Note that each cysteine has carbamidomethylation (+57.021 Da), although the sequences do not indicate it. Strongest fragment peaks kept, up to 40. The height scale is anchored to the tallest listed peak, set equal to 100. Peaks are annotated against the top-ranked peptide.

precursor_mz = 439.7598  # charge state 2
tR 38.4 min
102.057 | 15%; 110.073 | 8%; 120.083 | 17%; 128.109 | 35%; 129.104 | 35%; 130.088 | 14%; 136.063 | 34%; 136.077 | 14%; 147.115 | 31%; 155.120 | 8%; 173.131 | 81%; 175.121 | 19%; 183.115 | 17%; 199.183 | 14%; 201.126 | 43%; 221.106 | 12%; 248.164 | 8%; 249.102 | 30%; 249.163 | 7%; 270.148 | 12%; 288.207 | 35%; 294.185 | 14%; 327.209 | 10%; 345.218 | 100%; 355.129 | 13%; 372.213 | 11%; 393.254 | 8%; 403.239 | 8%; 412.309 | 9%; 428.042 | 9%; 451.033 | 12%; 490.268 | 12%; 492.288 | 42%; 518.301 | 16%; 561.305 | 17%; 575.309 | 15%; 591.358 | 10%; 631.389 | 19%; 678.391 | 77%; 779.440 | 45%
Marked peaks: 120.083: imm(F), 129.104: y1-H2O, 130.088: y1-NH3, 147.115: y1, 173.131: a2, 183.115: b2-H2O, 201.126: b2, 248.164: y2, 270.148: b3-H2O, 327.209: y3-H2O, 345.218: y3, 492.288: y4, 591.358: y5, 678.391: y6, 779.440: y7
Proposed peptides: {"VTSVFPTK": 0.99}
Modifications: none
Chemical formula: C41H67N9O12
Calculated mass: 877.4909 Da
Mass error: +16.1 ppm
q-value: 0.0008
From protein: PTS glucose transporter subunit IIA (RAK27_01580, A0AAW9JYC2)
Taxon: Carnobacterium maltaromaticum
Precursor neutral mass: 877.505 Da
Stretches of unproven order: none

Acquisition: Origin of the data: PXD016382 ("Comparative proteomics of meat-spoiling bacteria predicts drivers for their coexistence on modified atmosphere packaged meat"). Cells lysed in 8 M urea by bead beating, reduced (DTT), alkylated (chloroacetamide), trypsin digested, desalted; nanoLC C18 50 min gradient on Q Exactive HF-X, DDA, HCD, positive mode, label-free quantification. Sample details: material: bacterial cells; medium: meat simulation medium; time: exponential growth phase. Protease used: trypsin. Instrument: Q Exactive HF-X (fragmentation by HCD).